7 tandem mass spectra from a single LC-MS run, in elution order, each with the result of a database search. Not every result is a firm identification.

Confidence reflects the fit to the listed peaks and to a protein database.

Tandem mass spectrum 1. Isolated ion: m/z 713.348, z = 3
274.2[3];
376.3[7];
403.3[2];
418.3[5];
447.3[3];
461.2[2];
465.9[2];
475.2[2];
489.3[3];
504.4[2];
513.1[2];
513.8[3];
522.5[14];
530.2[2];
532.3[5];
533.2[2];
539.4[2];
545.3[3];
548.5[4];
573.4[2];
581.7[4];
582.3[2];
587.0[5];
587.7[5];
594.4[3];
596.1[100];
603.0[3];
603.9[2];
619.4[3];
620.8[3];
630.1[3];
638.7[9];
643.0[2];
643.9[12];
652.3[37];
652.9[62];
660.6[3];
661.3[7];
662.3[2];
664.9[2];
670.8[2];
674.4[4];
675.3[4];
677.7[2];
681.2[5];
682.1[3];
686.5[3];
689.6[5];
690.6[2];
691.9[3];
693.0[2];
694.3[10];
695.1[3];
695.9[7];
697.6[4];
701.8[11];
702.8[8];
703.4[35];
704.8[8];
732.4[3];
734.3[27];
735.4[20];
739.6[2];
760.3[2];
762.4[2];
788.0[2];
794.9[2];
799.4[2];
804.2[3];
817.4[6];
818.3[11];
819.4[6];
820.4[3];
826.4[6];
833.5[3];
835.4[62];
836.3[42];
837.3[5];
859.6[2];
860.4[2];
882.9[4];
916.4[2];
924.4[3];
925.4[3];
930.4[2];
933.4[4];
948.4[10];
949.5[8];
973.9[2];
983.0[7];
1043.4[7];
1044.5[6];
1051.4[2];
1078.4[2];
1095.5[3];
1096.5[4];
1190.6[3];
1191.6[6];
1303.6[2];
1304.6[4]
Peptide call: [+229.1629]-WEESGPQFITN[+0.9840]SEEVR
Match probability: 0.95
Calculated mass: 2137.0167 Da | Explained intensity: 47% | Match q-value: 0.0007 | Protein match: Mitotic spindle assembly checkpoint protein MAD2A (MAD2L1, Q13257) | Neutral mass: 2137.022 Da | Order not shown by the fragments: W1-E2, S4-G5, P6-Q7, V15-R16
Labelled peaks:
274.2 → y2
403.3 → y3
522.5 → b7^2
532.3 → y4
533.2 → y4 isotope
545.3 → b2
596.1 → b8^2
619.4 → y5
652.3 → b9^2
674.4 → b3
694.3 → b10-H2O^2 or b10-NH3^2
734.3 → y6
818.3 → b5
819.4 → b5 isotope
835.4 → y7
836.3 → y7 isotope
948.4 → y8
1043.4 → b7
1095.5 → y9
1190.6 → b8
1303.6 → b9

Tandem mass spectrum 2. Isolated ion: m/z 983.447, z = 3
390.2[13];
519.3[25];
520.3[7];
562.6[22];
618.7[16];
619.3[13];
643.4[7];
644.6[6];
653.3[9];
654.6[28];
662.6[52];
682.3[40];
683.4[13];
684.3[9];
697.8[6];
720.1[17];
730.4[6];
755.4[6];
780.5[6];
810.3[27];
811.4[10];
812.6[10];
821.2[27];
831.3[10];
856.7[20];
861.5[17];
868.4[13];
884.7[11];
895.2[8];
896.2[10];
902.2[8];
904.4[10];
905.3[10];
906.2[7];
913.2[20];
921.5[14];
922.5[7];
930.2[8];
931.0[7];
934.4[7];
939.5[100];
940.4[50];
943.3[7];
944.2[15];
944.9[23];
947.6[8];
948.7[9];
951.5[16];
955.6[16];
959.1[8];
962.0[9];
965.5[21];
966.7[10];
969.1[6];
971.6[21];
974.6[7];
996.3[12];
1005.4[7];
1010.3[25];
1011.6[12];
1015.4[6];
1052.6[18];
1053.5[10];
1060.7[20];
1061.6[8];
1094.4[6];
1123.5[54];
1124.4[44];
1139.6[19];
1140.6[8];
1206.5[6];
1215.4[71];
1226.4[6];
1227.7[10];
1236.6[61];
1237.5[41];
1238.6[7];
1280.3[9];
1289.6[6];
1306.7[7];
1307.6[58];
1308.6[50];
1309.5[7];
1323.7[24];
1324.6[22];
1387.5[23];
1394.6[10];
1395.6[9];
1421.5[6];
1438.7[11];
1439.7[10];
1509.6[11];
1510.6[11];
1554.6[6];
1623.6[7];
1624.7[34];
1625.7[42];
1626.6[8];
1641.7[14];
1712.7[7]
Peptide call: [+229.1629]-EYEEDDILASDDPSSIEQYENTR with an M+1 precursor
Match probability: 0.98
Calculated mass: 2946.3093 Da | Explained intensity: 64% | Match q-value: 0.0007 | Protein match: Trimethylguanosine synthase (TGS1, Q96RS0) | Neutral mass: 2947.319 Da (M+1 peak) | Order not shown by the fragments: E1-E4, N21-R23
Labelled peaks:
390.2 → y3
519.3 → y4
520.3 → y4 isotope
653.3 → y11-H2O^2
662.6 → y11^2
682.3 → y5
683.4 → y5 isotope
697.8 → b10^2
720.1 → y12^2
755.4 → b11^2
780.5 → b4
810.3 → y6
811.4 → y6 isotope
821.2 → y14^2
856.7 → y15^2
861.5 → b13^2
913.2 → y16^2
939.5 → y7
940.4 → y7 isotope
948.7 → b15^2
1005.4 → b16^2
1010.3 → b6
1052.6 → y8
1053.5 → y8 isotope
1060.7 → b17-H2O^2
1123.5 → b7
1124.4 → b7 isotope
1139.6 → y9
1140.6 → y9 isotope
1215.4 → b19^2
1226.4 → y10
1236.6 → b8
1237.5 → b8 isotope
1289.6 → b9-H2O
1307.6 → b9
1308.6 → b9 isotope
1323.7 → y11
1324.6 → y11 isotope
1394.6 → b10
1395.6 → b10 isotope
1438.7 → y12
1439.7 → y12 isotope
1509.6 → b11
1510.6 → b11 isotope
1624.7 → b12

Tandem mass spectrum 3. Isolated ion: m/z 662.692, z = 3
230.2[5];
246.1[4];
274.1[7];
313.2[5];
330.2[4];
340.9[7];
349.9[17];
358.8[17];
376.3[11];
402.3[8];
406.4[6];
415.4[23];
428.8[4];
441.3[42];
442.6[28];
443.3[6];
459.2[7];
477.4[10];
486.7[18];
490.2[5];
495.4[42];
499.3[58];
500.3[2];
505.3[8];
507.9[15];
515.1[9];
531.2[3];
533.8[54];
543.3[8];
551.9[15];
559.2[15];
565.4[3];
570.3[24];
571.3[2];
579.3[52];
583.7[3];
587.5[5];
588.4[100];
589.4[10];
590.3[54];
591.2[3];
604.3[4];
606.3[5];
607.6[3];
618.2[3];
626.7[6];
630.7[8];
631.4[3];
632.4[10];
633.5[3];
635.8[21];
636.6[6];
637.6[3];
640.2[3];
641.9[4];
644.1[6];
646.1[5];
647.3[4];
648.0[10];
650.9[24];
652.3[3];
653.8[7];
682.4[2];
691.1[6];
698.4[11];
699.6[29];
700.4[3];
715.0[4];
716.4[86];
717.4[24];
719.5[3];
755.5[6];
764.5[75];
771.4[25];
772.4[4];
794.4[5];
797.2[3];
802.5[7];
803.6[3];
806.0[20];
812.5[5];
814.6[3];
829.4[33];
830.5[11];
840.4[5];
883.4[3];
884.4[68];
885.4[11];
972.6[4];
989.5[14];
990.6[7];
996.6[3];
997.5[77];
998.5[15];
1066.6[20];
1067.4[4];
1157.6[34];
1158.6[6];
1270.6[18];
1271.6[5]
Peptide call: unassigned
Neutral mass: 1985.054 Da

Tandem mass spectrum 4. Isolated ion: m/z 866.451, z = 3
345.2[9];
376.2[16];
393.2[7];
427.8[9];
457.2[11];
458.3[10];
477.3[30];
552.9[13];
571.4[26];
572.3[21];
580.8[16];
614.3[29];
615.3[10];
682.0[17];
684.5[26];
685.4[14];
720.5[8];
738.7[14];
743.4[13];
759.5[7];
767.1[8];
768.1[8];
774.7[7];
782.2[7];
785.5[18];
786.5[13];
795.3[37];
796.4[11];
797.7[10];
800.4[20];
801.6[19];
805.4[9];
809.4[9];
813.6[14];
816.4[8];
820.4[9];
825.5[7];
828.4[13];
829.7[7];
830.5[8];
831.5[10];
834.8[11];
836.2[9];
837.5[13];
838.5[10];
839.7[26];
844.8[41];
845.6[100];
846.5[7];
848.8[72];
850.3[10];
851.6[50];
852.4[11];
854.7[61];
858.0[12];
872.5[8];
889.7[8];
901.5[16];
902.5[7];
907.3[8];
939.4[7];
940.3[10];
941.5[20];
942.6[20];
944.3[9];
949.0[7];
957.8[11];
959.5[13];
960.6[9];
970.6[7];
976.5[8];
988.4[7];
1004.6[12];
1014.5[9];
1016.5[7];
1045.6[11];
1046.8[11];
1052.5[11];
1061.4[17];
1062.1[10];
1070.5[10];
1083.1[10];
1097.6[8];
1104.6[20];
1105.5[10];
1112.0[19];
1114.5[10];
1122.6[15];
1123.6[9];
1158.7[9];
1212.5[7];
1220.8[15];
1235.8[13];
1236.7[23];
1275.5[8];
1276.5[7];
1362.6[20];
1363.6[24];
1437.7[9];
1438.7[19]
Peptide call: [+229.1629]-DLLLTSSYLSDS[+27.9949]GSTGEHTK[+229.1629]
Match probability: 0.80
Neutral mass: 2596.331 Da
Labelled peaks:
345.2 → b1
376.2 → y1
393.2 → b5^2
477.3 → y2
571.4 → b3
580.8 → y9^2
614.3 → y3
615.3 → y3 isotope
682.0 → y11^2
684.5 → b4
685.4 → b4 isotope
743.4 → y4
768.1 → b12-H2O^2
785.5 → b5
800.4 → y5
805.4 → b13^2
848.8 → b14^2
872.5 → b6
901.5 → y6
902.5 → y6 isotope
941.5 → b7-H2O
959.5 → b7
960.6 → b7 isotope
970.6 → y7-H2O
988.4 → y7
1045.6 → y8
1070.5 → y18^2
1104.6 → b8-H2O
1105.5 → b8-H2O isotope
1112.0 → b19^2
1122.6 → b8
1123.6 → b8 isotope
1235.8 → b9
1275.5 → y10
1276.5 → y10 isotope
1362.6 → y11
1437.7 → b11

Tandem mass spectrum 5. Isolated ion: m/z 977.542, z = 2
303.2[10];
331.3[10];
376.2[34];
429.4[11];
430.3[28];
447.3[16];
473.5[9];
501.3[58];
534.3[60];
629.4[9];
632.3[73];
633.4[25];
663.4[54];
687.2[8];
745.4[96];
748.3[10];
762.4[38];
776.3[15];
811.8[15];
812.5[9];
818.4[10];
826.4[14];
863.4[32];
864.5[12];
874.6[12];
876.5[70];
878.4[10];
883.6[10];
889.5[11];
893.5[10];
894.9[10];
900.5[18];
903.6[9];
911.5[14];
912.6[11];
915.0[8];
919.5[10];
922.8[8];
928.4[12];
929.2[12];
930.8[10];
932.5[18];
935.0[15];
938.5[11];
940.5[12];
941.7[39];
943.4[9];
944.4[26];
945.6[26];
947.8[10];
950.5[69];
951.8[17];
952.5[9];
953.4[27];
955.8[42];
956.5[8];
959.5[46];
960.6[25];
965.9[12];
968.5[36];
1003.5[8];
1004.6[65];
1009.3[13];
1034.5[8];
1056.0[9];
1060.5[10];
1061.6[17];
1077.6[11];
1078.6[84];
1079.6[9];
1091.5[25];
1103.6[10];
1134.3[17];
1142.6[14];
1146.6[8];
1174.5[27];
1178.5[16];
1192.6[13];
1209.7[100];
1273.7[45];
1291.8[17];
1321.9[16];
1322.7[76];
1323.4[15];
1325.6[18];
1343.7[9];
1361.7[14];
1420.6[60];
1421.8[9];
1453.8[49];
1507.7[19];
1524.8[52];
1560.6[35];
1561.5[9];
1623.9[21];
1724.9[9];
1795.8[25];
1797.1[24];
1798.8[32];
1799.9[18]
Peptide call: [+229.1629]-TVAMLMQSTVESAK[+229.1629]
Match probability: 0.99
Calculated mass: 1953.0681 Da | Explained intensity: 60% | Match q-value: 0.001 | Protein match: C-1-tetrahydrofolate synthase, cytoplasmic (MTHFD1, P11586) | Neutral mass: 1953.069 Da | Order not shown by the fragments: none
Labelled peaks:
303.2 → a1
331.3 → b1
376.2 → y1
429.4 → y2-H2O
430.3 → b2
447.3 → y2
501.3 → b3
534.3 → y3
632.3 → b4
633.4 → b4 isotope
663.4 → y4
745.4 → b5
762.4 → y5
812.5 → y13^2
863.4 → y6
864.5 → y6 isotope
876.5 → b6
932.5 → y7-H2O
950.5 → y7
968.5 → parent-H2O^2
1004.6 → b7
1061.6 → y8-NH3
1078.6 → y8
1079.6 → y8 isotope
1091.5 → b8
1174.5 → b9-H2O
1192.6 → b9 or y9-NH3
1209.7 → y9
1273.7 → b10-H2O
1291.8 → b10
1322.7 → y10
1420.6 → b11
1421.8 → b11 isotope
1453.8 → y11
1507.7 → b12
1524.8 → y12
1623.9 → y13

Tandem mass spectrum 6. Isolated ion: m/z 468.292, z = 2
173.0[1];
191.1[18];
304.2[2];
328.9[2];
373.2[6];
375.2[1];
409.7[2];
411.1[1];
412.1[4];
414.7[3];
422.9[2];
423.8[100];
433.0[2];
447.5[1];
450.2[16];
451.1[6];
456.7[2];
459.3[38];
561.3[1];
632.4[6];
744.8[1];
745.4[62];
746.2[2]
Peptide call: [+229.1629]-IAFAITA
Match probability: 0.98
Calculated mass: 934.5691 Da | Explained intensity: 45% | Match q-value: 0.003 | Protein match: Small ribosomal subunit protein uS13 (RPS18, P62269) | Neutral mass: 934.569 Da | Order not shown by the fragments: I1-A4, T6-A7
Labelled peaks:
191.1 → y2
304.2 → y3
459.3 → parent-H2O^2
632.4 → b4
745.4 → b5

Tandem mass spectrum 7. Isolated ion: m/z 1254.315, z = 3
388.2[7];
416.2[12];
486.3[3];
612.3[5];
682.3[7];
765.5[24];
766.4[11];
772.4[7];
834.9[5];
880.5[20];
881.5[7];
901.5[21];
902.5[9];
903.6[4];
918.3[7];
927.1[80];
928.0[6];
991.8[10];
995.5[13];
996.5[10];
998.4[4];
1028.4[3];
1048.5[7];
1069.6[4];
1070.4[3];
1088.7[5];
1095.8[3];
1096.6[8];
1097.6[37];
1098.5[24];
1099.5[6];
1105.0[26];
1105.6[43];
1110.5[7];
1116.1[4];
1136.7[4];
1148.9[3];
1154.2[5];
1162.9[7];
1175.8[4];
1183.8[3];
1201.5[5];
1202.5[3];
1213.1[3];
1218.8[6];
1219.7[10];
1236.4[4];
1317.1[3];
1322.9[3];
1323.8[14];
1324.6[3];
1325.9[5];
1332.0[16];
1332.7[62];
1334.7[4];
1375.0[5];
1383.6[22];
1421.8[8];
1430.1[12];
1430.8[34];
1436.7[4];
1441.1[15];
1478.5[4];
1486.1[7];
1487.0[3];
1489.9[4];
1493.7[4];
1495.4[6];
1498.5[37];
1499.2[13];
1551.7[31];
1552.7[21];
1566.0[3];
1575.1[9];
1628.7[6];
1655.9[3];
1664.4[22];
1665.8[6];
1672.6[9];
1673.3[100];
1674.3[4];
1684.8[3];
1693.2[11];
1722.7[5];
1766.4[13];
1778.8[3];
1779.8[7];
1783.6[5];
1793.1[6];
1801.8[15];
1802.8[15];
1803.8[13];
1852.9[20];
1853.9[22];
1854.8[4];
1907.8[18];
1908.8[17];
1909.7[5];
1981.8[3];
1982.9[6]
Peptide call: [+229.1629]-SVPVC[+57.0215]EPVPEIDNIEPSSN[+0.9840]K[+229.1629]DDDFLEK[+229.1629]
Match probability: 0.60
Other contenders: [+229.1629]-SVPVC[+57.0215]EPVPEIDN[+0.9840]IEPSSNK[+229.1629]DDDFLEK[+229.1629], 0.30
Protein match: Activating transcription factor 7-interacting protein 1 (ATF7IP, Q6VMQ6) | Neutral mass: 3759.923 Da
Labelled peaks for the leading candidate:
388.2 → a2
416.2 → b2
612.3 → b4
765.5 → y4
766.4 → y4 isotope
772.4 → b5
880.5 → y5
881.5 → y5 isotope
901.5 → b6
902.5 → b6 isotope
995.5 → y6
996.5 → y6 isotope
998.4 → b7
1048.5 → y14^2
1096.6 → y15-H2O^2
1097.6 → b8
1098.5 → b8 isotope
1105.6 → y15^2
1110.5 → y7
1219.7 → y17^2
1323.8 → b10 or y19-H2O^2
1332.7 → y19^2
1383.6 → b21^2
1421.8 → y21-H2O^2
1430.8 → y21^2
1436.7 → b11
1441.1 → b22^2
1495.4 → y22^2
1498.5 → b23^2
1551.7 → b12
1552.7 → b12 isotope
1575.1 → y23^2
1628.7 → b25^2
1664.4 → y25-H2O^2
1665.8 → b13
1673.3 → y25^2
1693.2 → b26^2
1778.8 → b14
1907.8 → b15
1908.8 → b15 isotope
1982.9 → y13

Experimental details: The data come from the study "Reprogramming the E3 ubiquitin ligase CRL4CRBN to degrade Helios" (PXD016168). Material from Homo sapiens was analysed. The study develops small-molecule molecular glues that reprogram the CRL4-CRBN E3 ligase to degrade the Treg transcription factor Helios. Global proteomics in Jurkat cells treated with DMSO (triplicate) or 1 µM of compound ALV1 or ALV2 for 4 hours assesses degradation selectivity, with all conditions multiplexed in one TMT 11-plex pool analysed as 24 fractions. Experimental condition: run type: fraction series; strain: Jurkat; material: cells; health: T-cell acute lymphoblastic leukemia cell line; time: 4 hours; tmt channels: vehicle (DMSO) x3, ALV1 1 µM, ALV2 1 µM; fraction: 1. Proteins were subjected to digestion with trypsin. MS2 spectra: CID, acquired on Orbitrap Fusion Lumos. Fragments were measured at unit resolution, so match them within 0.5 m/z.